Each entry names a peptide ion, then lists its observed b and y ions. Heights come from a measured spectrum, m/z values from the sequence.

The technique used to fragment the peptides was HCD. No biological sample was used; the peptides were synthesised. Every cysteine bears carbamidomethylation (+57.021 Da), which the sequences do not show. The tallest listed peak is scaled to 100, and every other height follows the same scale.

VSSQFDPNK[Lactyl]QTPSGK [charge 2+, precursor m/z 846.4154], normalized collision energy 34
147.113 [9%] y1
187.108 [16%] b2
204.134 [13%] y2
291.166 [17%] y3
388.219 [71%] y4
402.198 [8%] b4
489.267 [26%] y5
514.772 [11%] y9++
549.267 [6%] b5
617.325 [13%] y6
645.820 [4%] y11++
817.441 [7%] y7
931.484 [5%] y8
1028.537 [100%] y9
1143.564 [26%] y10
1290.632 [20%] y11
1401.664 [4%] b12
1592.755 [3%] y14

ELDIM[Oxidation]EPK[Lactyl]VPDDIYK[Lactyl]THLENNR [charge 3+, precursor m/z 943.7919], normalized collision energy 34
175.119 [96%] y1
243.134 [14%] b2
358.161 [39%] b3
403.205 [17%] y3
471.245 [6%] b4
532.247 [22%] y4
542.281 [8%] y8++
623.812 [5%] y9++
645.331 [29%] y5
678.324 [10%] b11++
680.354 [7%] y10++
737.868 [7%] y11++
782.390 [38%] y6
792.379 [14%] b13++
795.381 [13%] y12++
843.908 [57%] y13++
883.438 [55%] y7
893.442 [13%] y14++
1024.493 [6%] b16++
1042.026 [19%] y16++
1083.554 [36%] y8
1106.548 [13%] y17++
1246.617 [36%] y9
1359.702 [15%] y10
1474.729 [15%] y11
1589.755 [10%] y12
1686.808 [100%] y13
1785.877 [9%] y14

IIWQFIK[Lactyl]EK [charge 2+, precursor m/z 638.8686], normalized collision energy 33
147.113 [5%] y1
227.175 [79%] b2
276.155 [8%] y2
413.255 [3%] b3
476.271 [51%] y3
525.785 [3%] y7++
541.313 [2%] b4
589.356 [26%] y4
736.424 [76%] y5
864.483 [38%] y6
1050.562 [100%] y7
1163.646 [11%] y8

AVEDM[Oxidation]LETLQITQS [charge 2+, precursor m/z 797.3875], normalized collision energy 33
106.050 [11%] y1
171.113 [55%] b2
234.108 [100%] y2
335.156 [80%] y3
448.240 [13%] y4
562.218 [33%] b5
675.302 [47%] b6
804.344 [45%] b7
905.392 [79%] b8
1018.476 [65%] b9
1146.535 [41%] b10

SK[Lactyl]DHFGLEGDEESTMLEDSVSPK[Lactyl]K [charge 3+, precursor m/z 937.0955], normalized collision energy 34
147.113 [11%] y1
288.155 [6%] b2
347.229 [18%] y2
403.182 [4%] b3
444.282 [100%] y3
493.733 [3%] b8++
531.314 [58%] y4
540.241 [9%] b4
579.757 [12%] b10++
630.382 [10%] y5
644.278 [11%] b11++
687.310 [11%] b5
708.799 [15%] b12++
717.414 [19%] y6
744.331 [8%] b6
752.315 [3%] b13++
832.441 [31%] y7
857.415 [18%] b7
961.484 [45%] y8
986.458 [28%] b8
1043.479 [8%] b9
1074.568 [41%] y9
1158.506 [26%] b10
1205.608 [16%] y10
1287.549 [18%] b11
1306.656 [8%] y11
1393.688 [10%] y12
1416.591 [11%] b12
1503.623 [4%] b13
1604.671 [3%] b14
1735.712 [3%] b15

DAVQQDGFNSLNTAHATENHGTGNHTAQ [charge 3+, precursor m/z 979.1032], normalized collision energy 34
147.076 [18%] y1
187.071 [100%] b2
286.140 [45%] b3
414.198 [11%] b4
456.220 [24%] y4
627.284 [9%] y6
728.332 [7%] y7
737.825 [8%] y14++
785.354 [23%] y8
880.888 [10%] y17++
922.413 [19%] y9
980.946 [11%] y19++
1036.455 [9%] y10
1037.968 [15%] y20++
1140.013 [19%] y22++
1165.498 [10%] y11
1197.526 [10%] y23++
1266.546 [18%] y12
1337.583 [17%] y13
1474.642 [19%] y14
1545.679 [14%] y15

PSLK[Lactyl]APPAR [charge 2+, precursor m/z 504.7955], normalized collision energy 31
175.119 [27%] y1
185.092 [38%] b2
220.634 [1%] y4++
246.156 [2%] y2
298.176 [12%] b3
333.695 [4%] b6++
343.209 [10%] y3
356.211 [9%] y6++
412.753 [13%] y7++
440.262 [100%] y4
456.269 [2%] y8++
498.292 [21%] b4
511.299 [82%] y5
569.329 [12%] b5
666.382 [2%] b6
711.415 [54%] y6
763.435 [1%] b7
824.499 [25%] y7
834.472 [3%] b8
911.531 [39%] y8

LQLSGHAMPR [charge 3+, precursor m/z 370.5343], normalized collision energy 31
175.119 [57%] y1
242.150 [52%] b2
272.172 [41%] y2
306.158 [59%] y5++
318.677 [1%] b6++
334.668 [46%] y6++
378.185 [82%] y7++
403.212 [28%] y3
434.727 [100%] y8++
442.266 [1%] b4
474.249 [76%] y4
498.756 [6%] y9++
611.308 [17%] y5
636.346 [2%] b6
668.330 [42%] y6
707.383 [1%] b7
755.362 [36%] y7
868.446 [1%] y8

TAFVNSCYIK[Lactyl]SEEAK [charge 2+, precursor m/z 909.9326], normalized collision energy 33
147.113 [68%] y1
173.092 [74%] b2
218.150 [27%] y2
320.160 [100%] b3
347.193 [14%] y3
419.229 [16%] b4
476.235 [16%] y4
563.267 [79%] y5
628.803 [11%] b10++
763.383 [80%] y6
876.467 [34%] y7
1039.531 [33%] y8
1256.598 [44%] b10

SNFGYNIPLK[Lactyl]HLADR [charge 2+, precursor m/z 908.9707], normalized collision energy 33
175.119 [13%] y1
202.082 [15%] b2
290.146 [2%] y2
349.151 [4%] b3
361.183 [5%] y3
406.172 [6%] b4
474.267 [5%] y4
511.293 [6%] y8++
569.235 [3%] b5
611.326 [10%] y5
683.278 [3%] b6
796.362 [4%] b7
808.433 [1%] y13++
811.442 [5%] y6
924.526 [3%] y7
1021.579 [100%] y8
1134.663 [10%] y9
1248.706 [13%] y10
1411.769 [4%] y11
1468.791 [7%] y12
1615.859 [1%] y13